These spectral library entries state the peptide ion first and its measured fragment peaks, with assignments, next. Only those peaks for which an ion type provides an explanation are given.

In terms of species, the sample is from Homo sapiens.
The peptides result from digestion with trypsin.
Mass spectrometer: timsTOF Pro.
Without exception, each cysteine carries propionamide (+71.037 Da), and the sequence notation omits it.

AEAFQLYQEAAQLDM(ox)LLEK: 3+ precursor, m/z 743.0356
405.214 17 int QLY
439.234 26 y(7)^2
494.265 34 y(8)-18^2
530.272 14 y(9)-17^2
530.778 14 y(9)-17^2 isotope
547.250 18 b(5)
649.355 17 y(5)
660.338 100 b(6)
764.382 98 y(6)
877.464 58 y(7)
896.448 15 y(15)-17^2
1005.520 25 y(8)
1076.562 50 y(9)
1080.483 15 b(9)
1151.520 16 b(10)
1276.633 15 y(11)
1387.666 17 y(12)-17
Probability correct: 99%

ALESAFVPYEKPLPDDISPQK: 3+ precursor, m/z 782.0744
306.147 4 int SAF
314.176 6 b(3)
383.193 8 b(4)-18
401.202 5 b(4)
444.247 7 a(5)
454.232 18 b(5)-18
459.259 11 y(4)
472.236 10 b(5)
518.261 10 int PYEK
572.342 5 y(5)
591.313 16 a(6)
619.310 19 b(6)
619.343 4 y(11)^2
666.840 6 b(12)^2
683.866 5 y(12)^2
687.374 6 y(6)
700.366 7 b(7)-18
718.375 15 b(7)
728.398 14 int PYEKPL
776.061 16 precursor-18^3
805.416 5 y(14)-17^2
813.924 100 y(14)^2
863.455 20 y(15)^2
863.955 24 y(15)^2 isotope
899.443 25 y(8)
936.990 27 y(16)^2
937.491 44 y(16)^2 isotope
972.507 12 y(17)^2
973.010 21 y(17)^2 isotope
1016.023 19 y(18)^2
1016.526 42 y(18)^2 isotope
1072.037 5 y(19)-17^2
1080.549 20 y(19)^2
1081.050 32 y(19)^2 isotope
1109.577 12 y(10)
Probability correct: 99%

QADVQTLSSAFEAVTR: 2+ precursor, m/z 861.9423
315.131 23 b(3)
397.173 17 b(4)-17
414.199 42 b(4)
525.236 32 b(5)-17
542.256 22 b(5)
575.316 16 y(5)
626.278 30 b(6)-17
643.303 25 b(6)
722.385 28 y(6)
738.376 12 b(7)-18
852.932 50 precursor-18^2
853.431 60 precursor-17^2
880.452 39 y(8)
967.482 100 y(9)
1080.569 54 y(10)
1181.610 55 y(11)
1309.666 44 y(12)
1408.744 12 y(13)
Probability correct: 99%

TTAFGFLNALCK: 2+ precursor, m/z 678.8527
256.130 22 b(3)-18
274.143 5 b(3)
288.135 6 int LC
304.135 5 y(2)-17
321.160 24 y(2)
423.206 8 int AFGF
434.244 16 y(3)
460.220 11 b(5)-18
505.281 24 y(4)
542.288 16 y(9)^2
577.804 6 y(10)^2
602.298 7 y(5)-17
607.286 12 b(6)-18
619.324 49 y(5)
720.365 7 b(7)-18
732.408 41 y(6)
879.477 32 y(7)
923.461 9 b(9)
936.495 100 y(8)
1066.547 5 y(9)-17
1083.566 72 y(9)
1154.599 55 y(10)
Probability correct: 99%